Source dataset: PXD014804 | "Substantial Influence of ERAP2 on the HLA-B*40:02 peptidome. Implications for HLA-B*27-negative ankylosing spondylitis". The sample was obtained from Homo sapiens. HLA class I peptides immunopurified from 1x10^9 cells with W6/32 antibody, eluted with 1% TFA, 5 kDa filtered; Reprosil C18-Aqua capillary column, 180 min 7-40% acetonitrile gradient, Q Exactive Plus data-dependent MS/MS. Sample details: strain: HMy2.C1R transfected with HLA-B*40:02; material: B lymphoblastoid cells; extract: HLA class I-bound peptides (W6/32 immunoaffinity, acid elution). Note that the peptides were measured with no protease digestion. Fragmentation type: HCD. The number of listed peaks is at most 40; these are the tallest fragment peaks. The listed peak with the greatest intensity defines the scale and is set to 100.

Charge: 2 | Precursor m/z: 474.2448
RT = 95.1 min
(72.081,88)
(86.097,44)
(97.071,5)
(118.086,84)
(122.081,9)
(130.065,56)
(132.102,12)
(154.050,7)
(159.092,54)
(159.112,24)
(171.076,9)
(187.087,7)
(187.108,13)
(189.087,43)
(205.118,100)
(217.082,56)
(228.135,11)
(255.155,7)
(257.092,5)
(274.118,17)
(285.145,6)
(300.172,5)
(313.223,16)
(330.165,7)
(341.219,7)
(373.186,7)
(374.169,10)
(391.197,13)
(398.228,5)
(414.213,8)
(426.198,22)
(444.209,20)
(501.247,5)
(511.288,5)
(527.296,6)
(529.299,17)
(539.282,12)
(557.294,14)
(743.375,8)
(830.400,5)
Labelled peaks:
118.086,y1 +V
205.118,y2 +S
391.197,y3 +W
217.082,b2 +SE
330.165,b3 +L
444.209,b5 +GG
557.294,b6 +I
743.375,b7 +W
830.400,b8 +S
187.108,y2-H2O
373.186,y3-H2O
426.198,b5-H2O
539.282,b6-H2O
189.087,a2
529.299,a6
228.135,LGG internal
274.118,WS internal
300.172,IW internal
341.219,LGGI internal
414.213,GGIW internal
72.081,immonium V
86.097,immonium L/I
159.092,immonium W
Suggested sequence: SELGGIWSV
Estimated probability: 99%
PTMs: none
Formula: C43H66N10O14
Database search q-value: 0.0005
Species: Homo sapiens
Measured neutral mass: 946.475 Da